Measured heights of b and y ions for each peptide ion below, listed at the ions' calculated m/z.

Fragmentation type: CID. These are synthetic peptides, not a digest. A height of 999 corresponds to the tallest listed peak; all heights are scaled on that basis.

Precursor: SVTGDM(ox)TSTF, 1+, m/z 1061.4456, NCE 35
productMz: 974.414; i: 30; ion: y_9+
productMz: 896.367; i: 300; ion: b_9+
productMz: 875.345; i: 999; ion: y_8+
productMz: 795.319; i: 160; ion: b_8+
productMz: 774.297; i: 110; ion: y_7+
productMz: 717.276; i: 30; ion: y_6+
productMz: 708.287; i: 150; ion: b_7+
productMz: 607.239; i: 40; ion: b_6+
productMz: 602.249; i: 70; ion: y_5+
productMz: 460.204; i: 20; ion: b_5+

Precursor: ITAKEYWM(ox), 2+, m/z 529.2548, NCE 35
productMz: 944.418; i: 200; ion: y_7+
productMz: 892.456; i: 450; ion: b_7+
productMz: 843.371; i: 999; ion: y_6+
productMz: 772.333; i: 130; ion: y_5+
productMz: 706.377; i: 260; ion: b_6+
productMz: 644.238; i: 40; ion: y_4+
productMz: 543.314; i: 40; ion: b_5+
productMz: 515.196; i: 60; ion: y_3+
productMz: 472.713; i: 80; ion: y_7++
productMz: 446.732; i: 50; ion: b_7++
productMz: 422.189; i: 10; ion: y_6++
productMz: 414.271; i: 30; ion: b_4+
productMz: 352.133; i: 260; ion: y_2+
productMz: 215.139; i: 260; ion: b_2+
productMz: 166.053; i: 130; ion: y_1+

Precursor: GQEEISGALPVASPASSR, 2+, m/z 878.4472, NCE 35
productMz: 1494.743; i: 10; ion: b_16+
productMz: 1407.711; i: 20; ion: b_15+
productMz: 1312.722; i: 40; ion: y_14+
productMz: 1239.622; i: 120; ion: b_13+
productMz: 1199.638; i: 260; ion: y_13+
productMz: 1152.589; i: 150; ion: b_12+
productMz: 1112.606; i: 170; ion: y_12+
productMz: 1081.552; i: 100; ion: b_11+
productMz: 1055.584; i: 80; ion: y_11+
productMz: 984.547; i: 350; ion: y_10+
productMz: 982.484; i: 10; ion: b_10+
productMz: 885.431; i: 70; ion: b_9+
productMz: 871.463; i: 999; ion: y_9+
productMz: 849.936; i: 60; ion: y_17++
productMz: 785.907; i: 20; ion: y_16++
productMz: 774.410; i: 40; ion: y_8+
productMz: 772.347; i: 190; ion: b_8+
productMz: 701.310; i: 30; ion: b_7+
productMz: 675.342; i: 150; ion: y_7+
productMz: 656.865; i: 10; ion: y_14++
productMz: 644.289; i: 40; ion: b_6+
productMz: 604.305; i: 230; ion: y_6+
productMz: 557.257; i: 50; ion: b_5+
productMz: 517.273; i: 170; ion: y_5+
productMz: 444.173; i: 20; ion: b_4+

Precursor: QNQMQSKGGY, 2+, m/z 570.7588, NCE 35
productMz: 898.409; i: 100; ion: y_8+
productMz: 845.393; i: 100; ion: b_7+
productMz: 770.350; i: 300; ion: y_7+
productMz: 639.310; i: 450; ion: y_6+
productMz: 630.266; i: 100; ion: b_5+
productMz: 511.251; i: 999; ion: y_5+
productMz: 502.208; i: 100; ion: b_4+
productMz: 480.222; i: 200; ion: b_9++
productMz: 449.708; i: 50; ion: y_8++
productMz: 424.219; i: 250; ion: y_4+
productMz: 371.167; i: 100; ion: b_3+
productMz: 296.124; i: 100; ion: y_3+
productMz: 243.109; i: 100; ion: b_2+
productMz: 239.103; i: 100; ion: y_2+
productMz: 182.081; i: 150; ion: y_1+

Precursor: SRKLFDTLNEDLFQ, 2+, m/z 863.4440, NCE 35
productMz: 1579.812; i: 90; ion: b_13+
productMz: 1482.747; i: 20; ion: y_12+
productMz: 1432.743; i: 220; ion: b_12+
productMz: 1354.652; i: 20; ion: y_11+
productMz: 1319.659; i: 240; ion: b_11+
productMz: 1241.568; i: 20; ion: y_10+
productMz: 1204.632; i: 140; ion: b_10+
productMz: 1094.500; i: 20; ion: y_9+
productMz: 1075.589; i: 110; ion: b_9+
productMz: 979.473; i: 120; ion: y_8+
productMz: 961.547; i: 180; ion: b_8+
productMz: 878.425; i: 10; ion: y_7+
productMz: 848.462; i: 80; ion: b_7+
productMz: 819.928; i: 50; ion: y_13++
productMz: 790.409; i: 999; ion: b_13++
productMz: 765.341; i: 50; ion: y_6+
productMz: 747.415; i: 430; ion: b_6+
productMz: 741.877; i: 20; ion: y_12++
productMz: 716.875; i: 190; ion: b_12++
productMz: 660.333; i: 180; ion: b_11++
productMz: 651.298; i: 90; ion: y_5+
productMz: 632.388; i: 140; ion: b_5+
productMz: 602.820; i: 40; ion: b_10++
productMz: 538.298; i: 10; ion: b_9++
productMz: 522.256; i: 20; ion: y_4+
productMz: 485.319; i: 40; ion: b_4+
productMz: 407.229; i: 30; ion: y_3+
productMz: 372.235; i: 30; ion: b_3+
productMz: 294.145; i: 80; ion: y_2+

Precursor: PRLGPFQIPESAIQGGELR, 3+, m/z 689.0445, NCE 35
productMz: 1406.779; i: 10; ion: b_13+
productMz: 1293.695; i: 30; ion: b_12+
productMz: 1269.680; i: 20; ion: y_12+
productMz: 1156.596; i: 539; ion: y_11+
productMz: 1135.626; i: 30; ion: b_10+
productMz: 1059.543; i: 50; ion: y_10+
productMz: 946.007; i: 70; ion: b_18++
productMz: 930.500; i: 170; ion: y_9+
productMz: 909.531; i: 689; ion: b_8+
productMz: 906.486; i: 50; ion: y_17++
productMz: 889.465; i: 180; ion: b_17++
productMz: 843.468; i: 110; ion: y_8+
productMz: 824.944; i: 40; ion: b_16++
productMz: 821.433; i: 10; ion: y_15++
productMz: 796.446; i: 350; ion: b_7+
productMz: 772.431; i: 240; ion: y_7+
productMz: 767.922; i: 420; ion: b_14++
productMz: 703.893; i: 170; ion: b_13++
productMz: 699.373; i: 20; ion: y_13++
productMz: 668.388; i: 90; ion: b_6+
productMz: 659.347; i: 390; ion: y_6+
productMz: 647.351; i: 420; ion: b_12++
productMz: 635.344; i: 140; ion: y_12++
productMz: 611.833; i: 110; ion: b_11++
productMz: 578.801; i: 999; ion: y_11++
productMz: 568.317; i: 130; ion: b_10++
productMz: 531.289; i: 360; ion: y_5+
productMz: 503.795; i: 30; ion: b_9++
productMz: 474.267; i: 60; ion: y_4+
productMz: 465.754; i: 10; ion: y_9++
productMz: 455.269; i: 220; ion: b_8++
productMz: 424.267; i: 30; ion: b_4+
productMz: 417.246; i: 20; ion: y_3+
productMz: 398.727; i: 250; ion: b_7++
productMz: 386.719; i: 30; ion: y_7++
productMz: 367.245; i: 20; ion: b_3+
productMz: 334.698; i: 20; ion: b_6++
productMz: 330.177; i: 20; ion: y_6++
productMz: 288.203; i: 70; ion: y_2+
productMz: 254.161; i: 20; ion: b_2+

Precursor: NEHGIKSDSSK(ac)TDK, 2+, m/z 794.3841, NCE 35
productMz: 1441.655; i: 10; ion: b_13+
productMz: 1344.675; i: 20; ion: y_12+
productMz: 1326.628; i: 10; ion: b_12+
productMz: 1225.581; i: 70; ion: b_11+
productMz: 1207.616; i: 280; ion: y_11+
productMz: 1150.595; i: 80; ion: y_10+
productMz: 1055.475; i: 20; ion: b_10+
productMz: 1037.511; i: 290; ion: y_9+
productMz: 909.416; i: 280; ion: y_8+
productMz: 881.411; i: 140; ion: b_8+
productMz: 822.384; i: 70; ion: y_7+
productMz: 766.384; i: 20; ion: b_7+
productMz: 737.363; i: 60; ion: y_13++
productMz: 721.331; i: 270; ion: b_13++
productMz: 707.357; i: 240; ion: y_6+
productMz: 679.352; i: 40; ion: b_6+
productMz: 672.841; i: 999; ion: y_12++
productMz: 663.818; i: 150; ion: b_12++
productMz: 620.325; i: 30; ion: y_5+
productMz: 604.312; i: 60; ion: y_11++
productMz: 575.801; i: 30; ion: y_10++
productMz: 551.257; i: 140; ion: b_5+
productMz: 533.293; i: 40; ion: y_4+
productMz: 438.173; i: 100; ion: b_4+
productMz: 381.152; i: 50; ion: b_3+
productMz: 363.187; i: 140; ion: y_3+

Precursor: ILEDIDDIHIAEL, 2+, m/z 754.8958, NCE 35
productMz: 1282.616; i: 380; ion: y_11+
productMz: 1248.647; i: 238; ion: b_11+
productMz: 1177.610; i: 95; ion: b_10+
productMz: 1153.573; i: 190; ion: y_10+
productMz: 1064.526; i: 143; ion: b_9+
productMz: 1038.547; i: 95; ion: y_9+
productMz: 927.467; i: 143; ion: b_8+
productMz: 925.463; i: 476; ion: y_8+
productMz: 814.383; i: 95; ion: b_7+
productMz: 810.436; i: 95; ion: y_7+
productMz: 699.356; i: 190; ion: b_6+
productMz: 698.354; i: 333; ion: y_12++
productMz: 695.409; i: 95; ion: y_6+
productMz: 689.348; i: 999; ion: b_12++
productMz: 641.812; i: 190; ion: y_11++
productMz: 624.827; i: 143; ion: b_11++
productMz: 589.309; i: 48; ion: b_10++
productMz: 584.329; i: 190; ion: b_5+
productMz: 582.325; i: 333; ion: y_5+
productMz: 471.245; i: 95; ion: b_4+
productMz: 227.175; i: 48; ion: b_2+

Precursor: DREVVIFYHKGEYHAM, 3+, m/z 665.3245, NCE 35
productMz: 1159.589; i: 95; ion: b_9+
productMz: 1135.499; i: 95; ion: y_9+
productMz: 1022.531; i: 857; ion: b_8+
productMz: 972.436; i: 238; ion: y_8+
productMz: 939.970; i: 809; ion: y_15++
productMz: 922.958; i: 285; ion: b_15++
productMz: 887.439; i: 999; ion: b_14++
productMz: 861.919; i: 95; ion: y_14++
productMz: 859.467; i: 714; ion: b_7+
productMz: 835.377; i: 571; ion: y_7+
productMz: 818.910; i: 238; ion: b_13++
productMz: 797.398; i: 95; ion: y_13++
productMz: 747.864; i: 48; ion: y_12++
productMz: 737.378; i: 904; ion: b_12++
productMz: 712.399; i: 523; ion: b_6+
productMz: 707.282; i: 714; ion: y_6+
productMz: 698.329; i: 95; ion: y_11++
productMz: 672.857; i: 95; ion: b_11++
productMz: 650.260; i: 143; ion: y_5+
productMz: 644.346; i: 761; ion: b_10++
productMz: 641.787; i: 143; ion: y_10++
productMz: 599.315; i: 523; ion: b_5+
productMz: 580.298; i: 523; ion: b_9++
productMz: 568.253; i: 381; ion: y_9++
productMz: 521.218; i: 333; ion: y_4+
productMz: 511.769; i: 48; ion: b_8++
productMz: 500.246; i: 95; ion: b_4+
productMz: 486.721; i: 428; ion: y_8++
productMz: 430.237; i: 95; ion: b_7++
productMz: 358.154; i: 95; ion: y_3+
productMz: 261.112; i: 476; ion: y_4++
productMz: 221.095; i: 95; ion: y_2+

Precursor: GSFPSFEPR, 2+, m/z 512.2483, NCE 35
productMz: 879.436; i: 20; ion: y_7+
productMz: 752.325; i: 50; ion: b_7+
productMz: 732.367; i: 849; ion: y_6+
productMz: 635.315; i: 80; ion: y_5+
productMz: 623.282; i: 40; ion: b_6+
productMz: 548.283; i: 50; ion: y_4+
productMz: 476.214; i: 20; ion: b_5+
productMz: 440.222; i: 470; ion: y_7++
productMz: 401.214; i: 60; ion: y_3+
productMz: 389.182; i: 30; ion: b_4+
productMz: 366.687; i: 999; ion: y_6++
productMz: 292.129; i: 60; ion: b_3+
productMz: 274.645; i: 30; ion: y_4++
productMz: 272.172; i: 100; ion: y_2+

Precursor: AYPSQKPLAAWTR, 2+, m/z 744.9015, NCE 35
productMz: 1254.695; i: 40; ion: y_11+
productMz: 1157.643; i: 20; ion: y_10+
productMz: 1070.611; i: 30; ion: y_9+
productMz: 942.552; i: 90; ion: y_8+
productMz: 814.457; i: 340; ion: y_7+
productMz: 717.404; i: 20; ion: y_6+
productMz: 709.383; i: 30; ion: y_12++
productMz: 627.851; i: 999; ion: y_11++
productMz: 604.320; i: 20; ion: y_5+
productMz: 579.325; i: 20; ion: y_10++
productMz: 547.251; i: 10; ion: b_5+
productMz: 533.283; i: 20; ion: y_4+
productMz: 462.246; i: 10; ion: y_3+

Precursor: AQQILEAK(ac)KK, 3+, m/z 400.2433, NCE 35
productMz: 758.477; i: 10; ion: y_6+
productMz: 564.343; i: 60; ion: y_9++
productMz: 516.350; i: 10; ion: y_4+
productMz: 500.314; i: 999; ion: y_8++
productMz: 441.246; i: 20; ion: b_4+
productMz: 436.284; i: 90; ion: y_7++
productMz: 379.742; i: 30; ion: y_6++
productMz: 328.162; i: 20; ion: b_3+
productMz: 323.200; i: 10; ion: y_5++
productMz: 258.679; i: 20; ion: y_4++
productMz: 200.103; i: 130; ion: b_2+

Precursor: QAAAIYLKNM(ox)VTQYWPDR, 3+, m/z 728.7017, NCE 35
productMz: 1325.594; i: 20; ion: y_10+
productMz: 1320.698; i: 10; ion: b_12+
productMz: 1219.650; i: 10; ion: b_11+
productMz: 1211.551; i: 120; ion: y_9+
productMz: 1064.516; i: 60; ion: y_8+
productMz: 1028.520; i: 50; ion: y_17++
productMz: 1005.493; i: 50; ion: b_17++
productMz: 993.001; i: 490; ion: y_16++
productMz: 973.547; i: 40; ion: b_9+
productMz: 965.448; i: 280; ion: y_7+
productMz: 957.483; i: 220; ion: y_15++
productMz: 947.980; i: 10; ion: b_16++
productMz: 921.964; i: 400; ion: y_14++
productMz: 899.453; i: 130; ion: b_15++
productMz: 865.422; i: 999; ion: y_13++
productMz: 864.400; i: 180; ion: y_6+
productMz: 859.504; i: 30; ion: b_8+
productMz: 806.414; i: 130; ion: b_14++
productMz: 783.890; i: 280; ion: y_12++
productMz: 736.341; i: 250; ion: y_5+
productMz: 663.301; i: 130; ion: y_10++
productMz: 660.853; i: 60; ion: b_12++
productMz: 618.325; i: 60; ion: b_6+
productMz: 610.329; i: 40; ion: b_11++
productMz: 606.279; i: 60; ion: y_9++
productMz: 573.278; i: 350; ion: y_4+
productMz: 560.795; i: 50; ion: b_10++
productMz: 532.762; i: 20; ion: y_8++
productMz: 487.277; i: 10; ion: b_9++
productMz: 483.227; i: 50; ion: y_7++
productMz: 455.261; i: 60; ion: b_5+
productMz: 432.704; i: 10; ion: y_6++
productMz: 430.255; i: 10; ion: b_8++
productMz: 387.199; i: 360; ion: y_3+
productMz: 368.674; i: 20; ion: y_5++
productMz: 342.177; i: 20; ion: b_4+
productMz: 290.146; i: 10; ion: y_2+
productMz: 271.140; i: 20; ion: b_3+

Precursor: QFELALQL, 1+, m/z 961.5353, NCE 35
productMz: 830.441; i: 999; ion: b_7+
productMz: 702.382; i: 679; ion: b_6+
productMz: 686.408; i: 40; ion: y_6+
productMz: 589.298; i: 300; ion: b_5+
productMz: 557.366; i: 60; ion: y_5+
productMz: 518.261; i: 60; ion: b_4+
productMz: 444.282; i: 20; ion: y_4+
productMz: 405.177; i: 40; ion: b_3+
productMz: 373.245; i: 20; ion: y_3+